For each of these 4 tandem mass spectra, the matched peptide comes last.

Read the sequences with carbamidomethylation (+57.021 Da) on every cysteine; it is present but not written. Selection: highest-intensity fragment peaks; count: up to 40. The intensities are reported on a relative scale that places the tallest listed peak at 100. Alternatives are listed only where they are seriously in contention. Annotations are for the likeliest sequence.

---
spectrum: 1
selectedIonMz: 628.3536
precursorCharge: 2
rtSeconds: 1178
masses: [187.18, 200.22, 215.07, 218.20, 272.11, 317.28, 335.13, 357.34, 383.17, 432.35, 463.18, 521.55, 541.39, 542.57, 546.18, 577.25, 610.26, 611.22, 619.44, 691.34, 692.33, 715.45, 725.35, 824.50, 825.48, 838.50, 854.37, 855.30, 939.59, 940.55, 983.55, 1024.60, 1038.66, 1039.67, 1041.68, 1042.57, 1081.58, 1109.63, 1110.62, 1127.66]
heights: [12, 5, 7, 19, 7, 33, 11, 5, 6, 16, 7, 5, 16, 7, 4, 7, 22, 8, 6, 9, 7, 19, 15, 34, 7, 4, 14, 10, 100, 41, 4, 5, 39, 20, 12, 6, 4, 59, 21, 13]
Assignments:
218.20 → y2 +AK
317.28 → y3 +V
432.35 → y4 +D
715.45 → y7 +GPE
1041.68 → y10 +GIR
521.55 → y10 2+
215.07 → b2 +TL
272.11 → b3 +G
541.39 → b5 +IR
824.50 → b8 +GPE
939.59 → b9 +D
1038.66 → b10 +V
1109.63 → b11 +A
200.22 → y2-H2O
1024.60 → y10-NH3
187.18 → a2
357.34 → a4
1081.58 → a11
619.44 → parent-H2O 2+
542.57 → b5 isotope
825.48 → b8 isotope
940.55 → b9 isotope
1039.67 → b10 isotope
1042.57 → y10 isotope
1110.62 → b11 isotope
Putative peptide: TLGIRGPEDVAK - very strong, 99%
Protein's organism: Homo sapiens

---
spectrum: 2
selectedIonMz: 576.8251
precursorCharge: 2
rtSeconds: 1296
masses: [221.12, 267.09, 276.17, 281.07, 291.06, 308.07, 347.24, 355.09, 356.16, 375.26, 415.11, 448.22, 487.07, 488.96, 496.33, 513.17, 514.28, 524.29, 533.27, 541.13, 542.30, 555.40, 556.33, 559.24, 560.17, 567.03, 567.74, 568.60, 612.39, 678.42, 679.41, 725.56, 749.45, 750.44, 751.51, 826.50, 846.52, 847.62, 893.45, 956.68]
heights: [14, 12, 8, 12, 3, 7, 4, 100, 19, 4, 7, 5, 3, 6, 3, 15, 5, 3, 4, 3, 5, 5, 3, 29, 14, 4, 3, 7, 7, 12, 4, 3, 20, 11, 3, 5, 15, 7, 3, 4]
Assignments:
347.24 → y3 +SIK
448.22 → y4 +T
678.42 → y6 +VM
749.45 → y7 +A
375.26 → y7 2+
513.17 → y9 2+ +FK
276.17 → b3 +GAF
893.45 → b9
679.41 → y6 isotope
750.44 → y7 isotope
Putative peptide: GAFKAVMTSIK - very strong, 99%
Protein's organism: Homo sapiens

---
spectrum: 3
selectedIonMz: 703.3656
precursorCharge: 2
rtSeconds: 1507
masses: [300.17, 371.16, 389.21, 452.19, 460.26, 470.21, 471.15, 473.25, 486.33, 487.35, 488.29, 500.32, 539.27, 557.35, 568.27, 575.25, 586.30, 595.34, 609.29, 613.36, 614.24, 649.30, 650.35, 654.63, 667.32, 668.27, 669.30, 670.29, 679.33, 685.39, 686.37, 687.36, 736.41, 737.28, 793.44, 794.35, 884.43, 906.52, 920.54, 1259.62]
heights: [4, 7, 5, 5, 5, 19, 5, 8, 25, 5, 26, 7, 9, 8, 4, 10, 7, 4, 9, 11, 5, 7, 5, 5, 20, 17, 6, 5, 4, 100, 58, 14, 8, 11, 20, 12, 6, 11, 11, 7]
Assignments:
389.21 → y3 +EIK
649.30 → y5 +ME
906.52 → y7 +EK
371.16 → y3-H2O
Putative peptide: EELKEKMEEIK - strong, 90%
Protein's organism: Homo sapiens

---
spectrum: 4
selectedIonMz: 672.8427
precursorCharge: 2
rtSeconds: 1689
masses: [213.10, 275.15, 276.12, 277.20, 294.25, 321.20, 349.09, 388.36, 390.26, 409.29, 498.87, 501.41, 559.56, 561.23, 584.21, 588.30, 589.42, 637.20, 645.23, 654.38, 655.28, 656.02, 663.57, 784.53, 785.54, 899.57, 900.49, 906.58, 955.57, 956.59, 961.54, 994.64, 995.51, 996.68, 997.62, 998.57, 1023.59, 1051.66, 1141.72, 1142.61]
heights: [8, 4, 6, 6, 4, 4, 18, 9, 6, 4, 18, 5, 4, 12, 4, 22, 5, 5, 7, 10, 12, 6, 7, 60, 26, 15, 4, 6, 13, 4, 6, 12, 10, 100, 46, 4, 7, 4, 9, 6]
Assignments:
276.12 → y2 +EK
390.26 → y3 +N
955.57 → b9
1051.66 → b10-H2O
956.59 → b9 isotope
Putative peptide: ELARDAEAVNEK - strong, 90%
Protein's organism: Homo sapiens

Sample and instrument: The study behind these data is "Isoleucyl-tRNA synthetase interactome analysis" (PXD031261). The biological material was derived from Homo sapiens. The study maps the interactome of isoleucyl-tRNA synthetase (IARS1/IleRS) to see how it associates with the multi-synthetase complex and other proteins. Flag-tagged wild-type IleRS, a C-terminal-deleted IleRS and the UNE-I domain alone were expressed in HEK293T cells and affinity-purified for mass spectrometry. Experimental condition: strain: HEK293T; material: cells; extract: anti-Flag affinity purification eluate, in-gel tryptic digest. enzyme=trypsin. Note that the data were acquired on Orbitrap Fusion Lumos with CID fragmentation. The fragment scans are low resolution (about ±0.5 m/z).